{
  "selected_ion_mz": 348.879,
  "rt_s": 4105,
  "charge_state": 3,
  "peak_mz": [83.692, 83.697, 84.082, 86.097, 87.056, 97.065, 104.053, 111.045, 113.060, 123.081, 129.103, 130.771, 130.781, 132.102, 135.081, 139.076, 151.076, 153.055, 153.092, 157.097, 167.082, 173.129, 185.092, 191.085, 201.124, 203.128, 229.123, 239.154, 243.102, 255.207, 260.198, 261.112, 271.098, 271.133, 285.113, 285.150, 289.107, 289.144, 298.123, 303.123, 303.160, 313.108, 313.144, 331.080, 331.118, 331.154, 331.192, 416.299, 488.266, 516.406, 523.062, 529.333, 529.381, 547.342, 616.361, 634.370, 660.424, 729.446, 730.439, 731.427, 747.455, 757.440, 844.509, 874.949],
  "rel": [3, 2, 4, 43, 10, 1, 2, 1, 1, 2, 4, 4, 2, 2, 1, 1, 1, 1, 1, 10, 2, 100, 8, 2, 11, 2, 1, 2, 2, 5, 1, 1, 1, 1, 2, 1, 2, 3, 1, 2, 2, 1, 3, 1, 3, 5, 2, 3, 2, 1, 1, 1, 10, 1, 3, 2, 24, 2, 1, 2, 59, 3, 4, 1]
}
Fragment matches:
m/z 132.102: y1 +I
m/z 260.198: y2 +K
m/z 416.299: y3 +R
m/z 529.381: y4 +I
m/z 660.424: y5 +M
m/z 747.455: y6 +S
m/z 844.509: y7 +P
m/z 201.124: b2 +SL
m/z 729.446: y6-H2O
m/z 173.129: a2
m/z 157.097: int. PS-CO
m/z 167.082: int. PS-H2O
m/z 185.092: int. PS
m/z 488.266: int. SMIR
m/z 529.333: int. MIRK
m/z 84.082: immonium K-NH3
m/z 86.097: immonium L/I
m/z 104.053: immonium M
Likeliest peptide: SLPSMIRKI
Assignment confidence: confident, 99%
Also possible: none in contention
Share of listed intensity explained: 75%
Bond coverage: 7 of 8
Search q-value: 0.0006
Source protein: Telomere-associated protein RIF1 (RIF1, Q5UIP0)
Organism: Homo sapiens
Neutral mass: 1043.615 Da
Order taken from the database: S1-L2

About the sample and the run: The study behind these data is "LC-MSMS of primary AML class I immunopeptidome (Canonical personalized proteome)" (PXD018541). The sample derives from Homo sapiens. Recorded for this sample: material: leukemic blasts; clinical group: acute myeloid leukemia; extract: MHC class I peptides. Keep in mind that nobody digested this sample with a protease before measuring it. The peptides were measured on Q Exactive HF.